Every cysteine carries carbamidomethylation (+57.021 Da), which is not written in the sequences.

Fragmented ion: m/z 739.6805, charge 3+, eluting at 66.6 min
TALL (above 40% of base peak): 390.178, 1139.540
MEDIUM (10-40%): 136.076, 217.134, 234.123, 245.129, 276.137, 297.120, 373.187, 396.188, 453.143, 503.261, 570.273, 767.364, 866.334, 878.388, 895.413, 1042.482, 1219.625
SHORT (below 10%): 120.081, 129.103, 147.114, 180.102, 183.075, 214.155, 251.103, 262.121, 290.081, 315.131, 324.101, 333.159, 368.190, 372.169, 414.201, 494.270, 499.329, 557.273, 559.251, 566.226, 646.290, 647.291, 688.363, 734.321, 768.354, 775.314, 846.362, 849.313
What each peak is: 1139.540 is y10 | 767.364 is y7 | 217.134 is int(PF-CO) | 136.076 is Imm-Y | 1042.482 is y9 | 895.413 is y8 | 570.273 is y10++ | 245.129 is int(PF) | 396.188 is b4-H2O | 878.388 is y8-NH3 | 373.187 is int(PFQ) | 453.143 is int(YCE) | 297.120 is b3-H2O | 866.334 is b7 | 276.137 is int(FQ) | 120.081 is Imm-F | 290.081 is int(CE) | 315.131 is b3 | 559.251 is b5-H2O | 849.313 is b7-NH3 | 414.201 is b4 | 183.075 is b2-H2O | 324.101 is int(YC) | 494.270 is y4 | 129.103 is y1-H2O | 566.226 is int(YCEI) | 147.114 is y1 | 646.290 is int(PFQSAD)
Possible sequences:
  EANVYCEIVPFQSADEAFK (0.99)
Mass error: +4.5 ppm
Backbone bonds with an ion: 9 of 18
Protein match: GMP synthase [glutamine-hydrolyzing] (guaA, Q577H0)
Protein positions: 29-47
Neutral mass: 2216.020 Da

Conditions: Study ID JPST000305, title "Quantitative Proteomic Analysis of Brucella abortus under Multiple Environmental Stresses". The sample material stems from Brucella abortus. Digestion was done with trypsin. Instrument of acquisition: Q Exactive.